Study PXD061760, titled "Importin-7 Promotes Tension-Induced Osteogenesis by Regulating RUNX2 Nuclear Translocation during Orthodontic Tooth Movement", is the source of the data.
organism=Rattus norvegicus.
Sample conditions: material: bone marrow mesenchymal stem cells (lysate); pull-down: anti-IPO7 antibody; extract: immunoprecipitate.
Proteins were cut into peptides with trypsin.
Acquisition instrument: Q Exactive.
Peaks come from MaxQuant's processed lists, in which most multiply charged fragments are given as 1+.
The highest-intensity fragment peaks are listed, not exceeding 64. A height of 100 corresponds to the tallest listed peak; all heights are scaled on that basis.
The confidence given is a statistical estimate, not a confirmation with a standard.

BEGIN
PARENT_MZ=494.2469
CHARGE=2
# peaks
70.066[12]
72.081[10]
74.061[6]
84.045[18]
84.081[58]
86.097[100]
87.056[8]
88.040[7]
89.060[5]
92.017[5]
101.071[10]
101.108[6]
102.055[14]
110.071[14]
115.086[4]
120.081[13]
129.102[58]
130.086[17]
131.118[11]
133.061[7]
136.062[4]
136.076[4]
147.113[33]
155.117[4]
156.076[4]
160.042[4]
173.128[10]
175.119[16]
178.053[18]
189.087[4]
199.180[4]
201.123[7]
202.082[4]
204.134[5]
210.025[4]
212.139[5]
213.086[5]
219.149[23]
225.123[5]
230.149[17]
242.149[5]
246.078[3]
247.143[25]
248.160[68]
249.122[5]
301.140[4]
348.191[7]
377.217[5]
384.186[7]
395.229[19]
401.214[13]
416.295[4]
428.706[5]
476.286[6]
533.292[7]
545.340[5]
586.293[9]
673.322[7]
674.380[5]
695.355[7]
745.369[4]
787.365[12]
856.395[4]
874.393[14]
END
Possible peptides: {"LSNSGQPER": "90%"}
Theoretical neutral mass: 986.4781 Da
Bonds covered: 6 of 8
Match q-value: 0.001
Protein: G3BP stress granule assembly factor 2 (G3bp2, A0ABK0L449)
Termini: one end was not made by the enzyme
Interpreted peaks: y1 +R = 175.119, y3 +PE = 401.214, y5 +GQ = 586.293, y6 +S = 673.322, y7 +N = 787.365, y8 +S = 874.393, b2 +LS = 201.123, y8-H2O = 856.395, b4-H2O = 384.186, a2 = 173.128, imm P = 70.066, imm E-H2O = 84.045, imm L/I = 86.097, imm N = 87.056, imm Q = 101.071, imm E = 102.055